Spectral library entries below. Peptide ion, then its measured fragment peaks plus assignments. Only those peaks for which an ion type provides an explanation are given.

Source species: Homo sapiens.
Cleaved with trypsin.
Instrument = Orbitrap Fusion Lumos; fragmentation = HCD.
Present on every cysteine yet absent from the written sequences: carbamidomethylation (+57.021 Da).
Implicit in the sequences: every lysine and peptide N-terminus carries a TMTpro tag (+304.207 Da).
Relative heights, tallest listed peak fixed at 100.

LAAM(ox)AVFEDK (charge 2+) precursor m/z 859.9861
(120.081 | 2) imm. F
(305.214 | 7) intact tag
(390.303 | 8) a1
(418.298 | 24) b1
(451.319 | 24) y1
(489.335 | 16) b2
(532.378 | 2) a3
(560.372 | 13) b3
(566.347 | 10) y2
(643.409 | 6) b4-CH4SO
(695.389 | 9) y3
(707.407 | 5) b4
(714.446 | 8) b5-CH4SO
(778.445 | 7) b5
(813.515 | 12) b6-CH4SO
(827.986 | 100) prec-CH4SO(2+)
(842.457 | 18) y4
(849.517 | 2) a6
(877.512 | 9) b6
(941.525 | 9) y5
(960.582 | 5) b7-CH4SO
(1012.561 | 9) y6
(1024.583 | 3) b7
(1089.625 | 5) b8-CH4SO
(1095.598 | 8) y7-CH4SO
(1153.620 | 3) b8
(1166.636 | 9) y8-CH4SO
(1204.651 | 11) b9-CH4SO
(1230.635 | 4) y8
(1237.673 | 11) y9-CH4SO
(1268.652 | 6) b9
(1301.673 | 4) y9
P(correct): 99%

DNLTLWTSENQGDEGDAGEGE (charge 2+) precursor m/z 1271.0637
(148.060 | 5) y1
(187.071 | 11) y2-H2O
(205.082 | 9) y2
(244.092 | 11) internal GDA
(301.114 | 7) internal QGD
(373.136 | 19) y4-H2O
(420.241 | 19) b1
(430.155 | 6) internal QGDE
(534.284 | 17) b2
(619.374 | 17) a3
(647.369 | 28) b3
(730.407 | 16) b4-H2O
(748.416 | 60) b4
(833.505 | 8) a5
(843.489 | 26) b5-H2O
(861.499 | 100) b5
(917.320 | 6) y10-H2O
(1019.581 | 23) a6
(1047.579 | 44) b6
(1130.619 | 10) b7-H2O
(1148.625 | 28) b7
(1235.668 | 9) b8
(1346.688 | 9) b9-H2O
(1364.701 | 14) b9
(1478.743 | 9) b10
P(correct): 99%